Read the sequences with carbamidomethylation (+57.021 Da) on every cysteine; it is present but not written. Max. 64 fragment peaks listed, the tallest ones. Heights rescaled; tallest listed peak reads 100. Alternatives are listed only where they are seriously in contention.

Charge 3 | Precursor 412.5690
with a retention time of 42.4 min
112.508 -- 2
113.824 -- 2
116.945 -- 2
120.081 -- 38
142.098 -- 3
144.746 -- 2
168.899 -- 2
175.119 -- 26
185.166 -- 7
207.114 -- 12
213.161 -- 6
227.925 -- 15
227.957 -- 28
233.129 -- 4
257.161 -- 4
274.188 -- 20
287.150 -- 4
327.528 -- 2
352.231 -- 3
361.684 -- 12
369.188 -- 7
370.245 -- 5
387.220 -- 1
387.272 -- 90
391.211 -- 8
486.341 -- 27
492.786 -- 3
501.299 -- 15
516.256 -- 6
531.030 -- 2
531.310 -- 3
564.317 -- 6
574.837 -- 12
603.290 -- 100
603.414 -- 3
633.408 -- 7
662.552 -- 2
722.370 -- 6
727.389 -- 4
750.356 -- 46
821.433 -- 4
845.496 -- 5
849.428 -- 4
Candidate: SFRPDFVLVR [99%]
PTMs: none; Elemental formula: C58H90N16O14; Mass error: +2.4 ppm; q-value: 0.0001; Neutral mass: 1234.685 Da; Order not fixed by the main ion series: P4-D5
Annotated peaks: y1 +R at 175.119; y2 +V at 274.188; y3 +L at 387.272; y4 +V at 486.341; y5 +F at 633.408; y7 +PD at 845.496; y8++ +R at 501.299; y9++ +F at 574.837; b3 +SFR at 391.211; b5 +PD at 603.290; b6 +F at 750.356; b7 +V at 849.428; y2-NH3 at 257.161; y3-NH3 at 370.245; y8-NH3++ at 492.786; a2 at 207.114; a7 at 821.433; int VL-CO at 185.166; int VL at 213.161; int RPD at 369.188; int FRPD at 516.256; immonium F at 120.081

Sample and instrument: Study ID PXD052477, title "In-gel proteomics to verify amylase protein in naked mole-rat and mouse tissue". Organisms in this study: Mus musculus and Heterocephalus glaber. Recorded for this sample: extract: in-gel tryptic digest. Digested with trypsin. The spectra come from Orbitrap Exploris 480, and fragmentation was by HCD.